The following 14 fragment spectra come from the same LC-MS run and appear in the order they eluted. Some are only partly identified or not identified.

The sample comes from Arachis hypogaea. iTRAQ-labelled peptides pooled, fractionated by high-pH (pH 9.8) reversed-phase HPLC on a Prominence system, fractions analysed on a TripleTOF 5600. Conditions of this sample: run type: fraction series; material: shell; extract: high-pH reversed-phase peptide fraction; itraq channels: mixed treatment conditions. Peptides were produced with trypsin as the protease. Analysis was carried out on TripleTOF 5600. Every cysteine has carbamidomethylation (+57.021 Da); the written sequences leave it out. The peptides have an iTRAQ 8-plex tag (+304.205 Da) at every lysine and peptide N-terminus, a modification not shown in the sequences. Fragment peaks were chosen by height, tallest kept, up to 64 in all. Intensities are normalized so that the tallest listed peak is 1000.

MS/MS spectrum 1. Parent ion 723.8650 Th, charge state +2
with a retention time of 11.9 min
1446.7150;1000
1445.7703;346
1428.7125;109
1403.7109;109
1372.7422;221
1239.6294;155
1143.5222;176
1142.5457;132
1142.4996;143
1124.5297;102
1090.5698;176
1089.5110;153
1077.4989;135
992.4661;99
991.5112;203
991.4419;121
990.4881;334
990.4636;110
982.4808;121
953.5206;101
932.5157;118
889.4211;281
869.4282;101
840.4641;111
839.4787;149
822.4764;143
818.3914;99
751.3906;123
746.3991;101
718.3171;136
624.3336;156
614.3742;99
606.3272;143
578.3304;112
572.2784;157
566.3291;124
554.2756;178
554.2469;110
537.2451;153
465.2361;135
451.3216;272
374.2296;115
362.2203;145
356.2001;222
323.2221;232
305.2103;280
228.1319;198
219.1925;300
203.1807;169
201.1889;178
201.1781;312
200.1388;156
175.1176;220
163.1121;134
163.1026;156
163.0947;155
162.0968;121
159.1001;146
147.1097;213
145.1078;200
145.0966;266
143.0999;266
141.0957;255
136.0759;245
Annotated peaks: 175.1176: y1+; 554.2469: y4+; 982.4808: y8+; 465.2361: b1+; 578.3304: b2+; 746.3991: b4-H2O+; 1446.7150: prec+; 136.0759: immonium Y; 305.2103: whole tag
Candidate: CLSVEYTDR - tentative

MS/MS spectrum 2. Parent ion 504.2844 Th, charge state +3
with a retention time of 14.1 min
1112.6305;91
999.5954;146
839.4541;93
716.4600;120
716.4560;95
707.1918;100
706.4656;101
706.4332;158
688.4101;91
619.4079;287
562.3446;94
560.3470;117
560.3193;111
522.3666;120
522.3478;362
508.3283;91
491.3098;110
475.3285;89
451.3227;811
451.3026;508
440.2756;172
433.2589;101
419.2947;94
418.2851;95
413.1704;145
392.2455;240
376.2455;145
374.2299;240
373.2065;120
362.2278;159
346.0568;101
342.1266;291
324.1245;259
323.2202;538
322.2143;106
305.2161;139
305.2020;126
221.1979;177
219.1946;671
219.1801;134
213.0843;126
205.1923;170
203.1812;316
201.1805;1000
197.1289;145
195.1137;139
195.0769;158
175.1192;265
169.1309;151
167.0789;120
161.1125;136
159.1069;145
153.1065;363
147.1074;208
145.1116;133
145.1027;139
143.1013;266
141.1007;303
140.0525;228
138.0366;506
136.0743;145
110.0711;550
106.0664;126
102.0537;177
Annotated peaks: 451.3227: y1+; 522.3478: y2+; 619.4079: y3+; 706.4332: y4+; 102.0537: immonium E
Candidate: NPECSPAK - speculative

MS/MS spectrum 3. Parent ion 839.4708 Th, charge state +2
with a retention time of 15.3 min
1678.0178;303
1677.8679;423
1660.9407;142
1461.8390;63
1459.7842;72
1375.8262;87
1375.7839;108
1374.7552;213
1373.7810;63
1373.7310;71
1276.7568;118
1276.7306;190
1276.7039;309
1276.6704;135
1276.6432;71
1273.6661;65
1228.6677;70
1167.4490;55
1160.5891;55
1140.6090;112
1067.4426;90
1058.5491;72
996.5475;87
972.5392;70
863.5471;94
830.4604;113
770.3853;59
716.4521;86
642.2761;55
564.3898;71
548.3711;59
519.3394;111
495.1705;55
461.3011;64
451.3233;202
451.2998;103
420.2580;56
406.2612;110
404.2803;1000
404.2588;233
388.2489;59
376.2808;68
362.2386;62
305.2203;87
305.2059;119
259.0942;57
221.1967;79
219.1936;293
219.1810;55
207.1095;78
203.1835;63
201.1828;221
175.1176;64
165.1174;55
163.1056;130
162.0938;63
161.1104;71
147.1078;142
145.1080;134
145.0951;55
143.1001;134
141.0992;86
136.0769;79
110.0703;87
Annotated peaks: none
Candidate: none found

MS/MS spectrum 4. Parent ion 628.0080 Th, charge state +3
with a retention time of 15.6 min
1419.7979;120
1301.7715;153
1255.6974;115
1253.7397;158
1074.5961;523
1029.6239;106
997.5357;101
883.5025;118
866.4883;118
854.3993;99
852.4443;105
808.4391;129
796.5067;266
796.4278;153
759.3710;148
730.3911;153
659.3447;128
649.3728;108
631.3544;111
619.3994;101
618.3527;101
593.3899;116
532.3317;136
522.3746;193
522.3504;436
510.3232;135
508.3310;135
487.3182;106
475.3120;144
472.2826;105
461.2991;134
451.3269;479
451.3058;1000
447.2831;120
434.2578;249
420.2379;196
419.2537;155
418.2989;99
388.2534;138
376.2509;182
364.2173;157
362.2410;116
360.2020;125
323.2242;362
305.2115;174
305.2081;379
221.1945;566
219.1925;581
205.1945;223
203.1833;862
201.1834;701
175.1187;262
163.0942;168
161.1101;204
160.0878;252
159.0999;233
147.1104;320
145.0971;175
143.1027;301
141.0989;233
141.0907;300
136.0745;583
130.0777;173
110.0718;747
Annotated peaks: none
Candidate: unassigned

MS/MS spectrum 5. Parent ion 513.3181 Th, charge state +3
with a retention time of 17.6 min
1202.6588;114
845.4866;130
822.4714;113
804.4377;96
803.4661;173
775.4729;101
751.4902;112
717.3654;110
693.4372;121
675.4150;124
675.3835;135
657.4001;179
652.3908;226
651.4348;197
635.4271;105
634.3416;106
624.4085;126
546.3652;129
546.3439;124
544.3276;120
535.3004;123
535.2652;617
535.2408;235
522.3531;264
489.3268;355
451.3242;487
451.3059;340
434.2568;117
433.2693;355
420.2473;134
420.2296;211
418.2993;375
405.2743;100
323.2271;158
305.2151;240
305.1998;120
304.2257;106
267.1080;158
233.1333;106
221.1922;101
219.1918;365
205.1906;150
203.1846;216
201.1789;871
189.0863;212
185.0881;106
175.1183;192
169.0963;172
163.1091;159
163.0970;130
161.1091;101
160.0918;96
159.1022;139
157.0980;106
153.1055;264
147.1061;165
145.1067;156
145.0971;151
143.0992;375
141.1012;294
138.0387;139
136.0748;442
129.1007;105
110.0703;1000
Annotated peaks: 451.3242: y1+; 522.3531: y2+; 635.4271: y3+; 418.2993: b1+; 489.3268: b2+
Candidate: LATTPDIAK - tentative

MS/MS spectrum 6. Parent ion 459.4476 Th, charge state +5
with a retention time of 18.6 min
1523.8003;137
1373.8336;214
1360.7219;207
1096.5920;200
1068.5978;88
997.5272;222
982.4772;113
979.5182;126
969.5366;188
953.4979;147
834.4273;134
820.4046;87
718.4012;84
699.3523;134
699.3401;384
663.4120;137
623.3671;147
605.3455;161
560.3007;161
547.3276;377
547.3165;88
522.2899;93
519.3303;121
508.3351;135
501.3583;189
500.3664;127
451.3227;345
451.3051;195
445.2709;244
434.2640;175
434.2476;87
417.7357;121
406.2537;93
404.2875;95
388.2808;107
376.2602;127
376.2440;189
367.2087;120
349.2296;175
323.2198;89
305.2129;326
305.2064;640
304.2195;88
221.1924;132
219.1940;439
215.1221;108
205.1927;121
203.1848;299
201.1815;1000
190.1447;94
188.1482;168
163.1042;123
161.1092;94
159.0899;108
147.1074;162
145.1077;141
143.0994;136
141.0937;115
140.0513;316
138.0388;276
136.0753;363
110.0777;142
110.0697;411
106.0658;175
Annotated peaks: 451.3227: y1+; 508.3351: y2+; 623.3671: y3+; 434.2476: b1+; 1523.8003: b10+; 605.3455: y3-H2O+; 406.2537: a1+; 159.0899: immonium W; 305.2129: whole tag
Candidate: ENQNLFSIWSFDGK - tentative

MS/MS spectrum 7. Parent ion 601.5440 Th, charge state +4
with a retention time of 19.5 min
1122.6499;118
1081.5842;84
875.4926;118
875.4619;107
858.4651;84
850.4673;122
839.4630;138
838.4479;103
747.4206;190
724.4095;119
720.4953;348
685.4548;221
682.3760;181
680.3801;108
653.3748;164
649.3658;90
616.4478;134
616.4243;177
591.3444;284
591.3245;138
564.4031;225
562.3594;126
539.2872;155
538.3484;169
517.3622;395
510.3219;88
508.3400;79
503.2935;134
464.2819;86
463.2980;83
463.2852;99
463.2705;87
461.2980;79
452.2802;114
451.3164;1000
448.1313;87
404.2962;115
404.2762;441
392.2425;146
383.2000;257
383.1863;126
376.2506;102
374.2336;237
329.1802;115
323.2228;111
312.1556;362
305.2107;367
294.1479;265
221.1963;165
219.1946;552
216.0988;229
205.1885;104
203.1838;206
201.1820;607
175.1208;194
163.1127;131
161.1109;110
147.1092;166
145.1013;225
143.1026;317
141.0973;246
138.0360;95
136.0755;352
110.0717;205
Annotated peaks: none
Candidate: not identified

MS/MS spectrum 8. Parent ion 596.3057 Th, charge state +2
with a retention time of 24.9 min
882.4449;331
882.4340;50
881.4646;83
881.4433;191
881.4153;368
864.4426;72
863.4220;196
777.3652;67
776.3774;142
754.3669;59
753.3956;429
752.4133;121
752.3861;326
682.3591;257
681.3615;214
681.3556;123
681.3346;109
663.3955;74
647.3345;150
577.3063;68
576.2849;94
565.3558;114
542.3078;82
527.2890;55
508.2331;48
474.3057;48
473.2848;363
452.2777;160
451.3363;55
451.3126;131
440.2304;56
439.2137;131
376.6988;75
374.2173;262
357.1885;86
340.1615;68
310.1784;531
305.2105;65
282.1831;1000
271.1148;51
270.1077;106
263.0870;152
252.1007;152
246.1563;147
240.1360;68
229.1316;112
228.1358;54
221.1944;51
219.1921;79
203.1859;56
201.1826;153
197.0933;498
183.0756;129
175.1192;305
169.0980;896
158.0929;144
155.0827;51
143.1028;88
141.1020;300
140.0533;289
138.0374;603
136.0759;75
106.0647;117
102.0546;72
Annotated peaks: none
Candidate: no confident match

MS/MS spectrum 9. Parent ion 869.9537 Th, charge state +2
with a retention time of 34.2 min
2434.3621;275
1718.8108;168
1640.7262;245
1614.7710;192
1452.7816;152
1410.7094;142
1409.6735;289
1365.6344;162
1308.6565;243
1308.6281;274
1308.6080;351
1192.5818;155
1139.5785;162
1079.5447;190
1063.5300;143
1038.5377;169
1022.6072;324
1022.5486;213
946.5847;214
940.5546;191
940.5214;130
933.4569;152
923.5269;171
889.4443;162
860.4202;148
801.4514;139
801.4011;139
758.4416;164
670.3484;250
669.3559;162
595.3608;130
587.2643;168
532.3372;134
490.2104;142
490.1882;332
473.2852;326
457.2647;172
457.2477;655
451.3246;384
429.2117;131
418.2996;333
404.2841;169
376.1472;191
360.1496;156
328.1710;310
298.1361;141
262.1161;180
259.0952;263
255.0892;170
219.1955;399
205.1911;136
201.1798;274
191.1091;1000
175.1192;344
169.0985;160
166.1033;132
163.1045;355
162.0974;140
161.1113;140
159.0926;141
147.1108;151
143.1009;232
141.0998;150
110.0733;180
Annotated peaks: 175.1192: y1+; 473.2852: y4+; 1063.5300: y9+; 1192.5818: y10+; 418.2996: b1+; 669.3559: y6-H2O+; 670.3484: y6-NH3+
Candidate: LEEFDNVDNALR - tentative

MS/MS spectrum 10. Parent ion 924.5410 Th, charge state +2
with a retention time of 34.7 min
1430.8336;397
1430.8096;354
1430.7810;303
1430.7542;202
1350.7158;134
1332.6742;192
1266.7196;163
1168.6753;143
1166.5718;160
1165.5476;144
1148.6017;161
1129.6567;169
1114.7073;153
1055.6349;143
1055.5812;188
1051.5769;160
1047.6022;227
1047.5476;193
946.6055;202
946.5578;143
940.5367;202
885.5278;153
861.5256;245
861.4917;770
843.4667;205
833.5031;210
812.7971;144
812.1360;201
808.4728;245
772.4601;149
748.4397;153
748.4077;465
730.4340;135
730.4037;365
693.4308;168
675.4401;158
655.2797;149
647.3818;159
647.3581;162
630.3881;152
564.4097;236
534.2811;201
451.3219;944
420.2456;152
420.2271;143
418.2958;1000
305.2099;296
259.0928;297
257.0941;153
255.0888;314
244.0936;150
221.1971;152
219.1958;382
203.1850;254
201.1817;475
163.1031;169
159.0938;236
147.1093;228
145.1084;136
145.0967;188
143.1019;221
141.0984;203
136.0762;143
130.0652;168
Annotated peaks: 451.3219: y1+; 772.4601: y4+; 885.5278: y5+; 1055.6349: y7+; 1430.7810: y10+; 418.2958: b1+; 630.3881: b3+; 136.0762: immonium Y; 305.2099: whole tag
Candidate: LPDYGIISFSK - fair

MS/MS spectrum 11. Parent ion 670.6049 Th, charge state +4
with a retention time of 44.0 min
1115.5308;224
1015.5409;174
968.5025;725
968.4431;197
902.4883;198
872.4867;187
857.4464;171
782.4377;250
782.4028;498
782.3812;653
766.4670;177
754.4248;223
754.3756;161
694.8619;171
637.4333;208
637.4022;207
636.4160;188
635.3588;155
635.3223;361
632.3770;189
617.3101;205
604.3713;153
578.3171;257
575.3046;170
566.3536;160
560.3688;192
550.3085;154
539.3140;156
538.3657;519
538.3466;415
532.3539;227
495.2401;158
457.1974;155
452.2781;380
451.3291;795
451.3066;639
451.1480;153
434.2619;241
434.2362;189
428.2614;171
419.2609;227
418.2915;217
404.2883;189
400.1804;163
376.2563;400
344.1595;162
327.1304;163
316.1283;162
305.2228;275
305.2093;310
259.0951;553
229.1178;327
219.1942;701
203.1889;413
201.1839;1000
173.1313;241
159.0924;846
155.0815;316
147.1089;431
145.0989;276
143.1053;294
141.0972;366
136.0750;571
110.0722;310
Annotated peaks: none
Candidate: no reliable match

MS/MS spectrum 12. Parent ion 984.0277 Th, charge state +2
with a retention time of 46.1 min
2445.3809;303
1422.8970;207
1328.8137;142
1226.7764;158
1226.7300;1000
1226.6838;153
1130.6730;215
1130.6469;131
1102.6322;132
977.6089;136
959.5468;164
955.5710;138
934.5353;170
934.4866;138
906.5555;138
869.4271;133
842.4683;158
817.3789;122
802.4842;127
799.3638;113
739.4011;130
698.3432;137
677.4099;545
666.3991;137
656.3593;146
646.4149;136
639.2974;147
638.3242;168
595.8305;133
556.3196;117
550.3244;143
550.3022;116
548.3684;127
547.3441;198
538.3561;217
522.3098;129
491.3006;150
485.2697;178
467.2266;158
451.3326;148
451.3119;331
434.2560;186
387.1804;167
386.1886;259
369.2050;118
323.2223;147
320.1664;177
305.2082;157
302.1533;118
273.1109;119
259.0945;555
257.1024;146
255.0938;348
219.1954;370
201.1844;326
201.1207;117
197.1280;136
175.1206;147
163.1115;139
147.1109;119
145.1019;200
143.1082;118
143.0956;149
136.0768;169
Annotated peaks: none
Candidate: no peptide assigned

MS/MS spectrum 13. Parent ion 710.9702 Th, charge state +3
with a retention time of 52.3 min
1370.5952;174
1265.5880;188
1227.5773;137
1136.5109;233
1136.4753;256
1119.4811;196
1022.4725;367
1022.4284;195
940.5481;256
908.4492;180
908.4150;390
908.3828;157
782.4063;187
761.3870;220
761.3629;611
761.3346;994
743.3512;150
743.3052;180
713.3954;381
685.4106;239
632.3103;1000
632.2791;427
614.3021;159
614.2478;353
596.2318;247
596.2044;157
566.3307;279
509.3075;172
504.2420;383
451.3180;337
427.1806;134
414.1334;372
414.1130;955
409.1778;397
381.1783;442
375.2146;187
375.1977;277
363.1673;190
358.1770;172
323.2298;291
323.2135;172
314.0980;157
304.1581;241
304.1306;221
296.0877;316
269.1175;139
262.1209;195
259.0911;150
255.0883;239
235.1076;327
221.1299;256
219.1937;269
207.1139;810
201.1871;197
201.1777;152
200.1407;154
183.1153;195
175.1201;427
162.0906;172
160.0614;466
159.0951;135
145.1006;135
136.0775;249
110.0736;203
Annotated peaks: none
Candidate: not identified

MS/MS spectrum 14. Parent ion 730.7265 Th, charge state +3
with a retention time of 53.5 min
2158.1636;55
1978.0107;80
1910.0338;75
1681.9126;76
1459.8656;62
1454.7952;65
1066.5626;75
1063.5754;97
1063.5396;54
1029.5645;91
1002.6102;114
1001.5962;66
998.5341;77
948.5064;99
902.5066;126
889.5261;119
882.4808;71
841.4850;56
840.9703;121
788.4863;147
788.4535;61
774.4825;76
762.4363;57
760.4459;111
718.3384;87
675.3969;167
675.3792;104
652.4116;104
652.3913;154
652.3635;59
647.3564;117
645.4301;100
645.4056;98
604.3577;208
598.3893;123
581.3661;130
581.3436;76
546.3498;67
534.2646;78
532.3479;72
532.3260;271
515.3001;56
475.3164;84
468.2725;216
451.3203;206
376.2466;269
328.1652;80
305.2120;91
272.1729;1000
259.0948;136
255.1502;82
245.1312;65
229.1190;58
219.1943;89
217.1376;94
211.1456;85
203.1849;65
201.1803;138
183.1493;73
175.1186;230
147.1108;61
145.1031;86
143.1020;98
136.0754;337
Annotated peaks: none
Candidate: unassigned